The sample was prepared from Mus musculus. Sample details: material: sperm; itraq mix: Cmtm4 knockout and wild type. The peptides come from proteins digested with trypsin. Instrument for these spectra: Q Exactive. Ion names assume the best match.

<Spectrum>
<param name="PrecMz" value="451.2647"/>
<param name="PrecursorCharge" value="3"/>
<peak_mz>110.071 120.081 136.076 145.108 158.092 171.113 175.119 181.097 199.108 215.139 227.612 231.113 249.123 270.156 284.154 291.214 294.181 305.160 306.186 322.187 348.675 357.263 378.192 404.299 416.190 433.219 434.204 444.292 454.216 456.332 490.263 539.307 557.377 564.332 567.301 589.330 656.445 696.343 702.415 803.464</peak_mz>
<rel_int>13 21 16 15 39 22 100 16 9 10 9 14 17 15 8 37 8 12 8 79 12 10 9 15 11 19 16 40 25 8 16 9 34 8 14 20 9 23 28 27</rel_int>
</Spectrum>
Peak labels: immonium H at 110.071, tag ion at 145.108, y1-NH3 at 158.092, internal GL at 171.113, y1 at 175.119, b3++ at 227.612, b4++ at 284.154, b5++ at 348.675, y4 at 444.292, b3 at 454.216, a4 at 539.307, y5 at 557.377, b4 at 567.301, y6 at 656.445, b5 at 696.343
Sequence: [iTRAQ4plex]-DHGLEVLGLVR
Estimated confidence: confident, 99%
Calculated mass: 1350.7741 Da
Mass error: -1.4 ppm
Matched intensity: 45%
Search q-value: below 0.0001
Observed mass: 1350.772 Da
Stretches of unproven order: D1-G3, G8-V10